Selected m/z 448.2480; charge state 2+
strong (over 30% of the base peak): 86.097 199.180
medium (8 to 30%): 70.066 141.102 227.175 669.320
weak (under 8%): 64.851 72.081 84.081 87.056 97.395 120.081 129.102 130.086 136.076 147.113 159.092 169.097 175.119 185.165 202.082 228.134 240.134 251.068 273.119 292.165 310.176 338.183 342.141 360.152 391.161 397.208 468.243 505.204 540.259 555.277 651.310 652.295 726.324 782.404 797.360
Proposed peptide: LLNSASYK
P(correct): 99%
Alternatives: none
PTMs: none
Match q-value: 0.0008
Assignments: 86.097: immonium L/I | 199.180: a2 | 669.320: y6 | 227.175: b2 | 397.208: y3 | 555.277: y5 | 147.113: y1 | 129.102: y1-H2O | 310.176: y2 | 782.404: y7 | 136.076: immonium Y | 202.082: internal NS | 468.243: y4 | 652.295: y6-NH3 | 87.056: immonium N | 84.081: immonium K-NH3 | 360.152: internal NSAS | 130.086: y1-NH3 | 273.119: internal NSA | 651.310: y6-H2O | 228.134: internal LN | 292.165: y2-H2O

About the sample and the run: The sample analysed here came from Porites lobata. Experimental condition: material: coral fragment; extract: host S9 post-mitochondrial protein fraction, tryptic digest. Enzymatic digestion was performed using trypsin. Mass spectrometer: Q Exactive. Fragmentation method: HCD.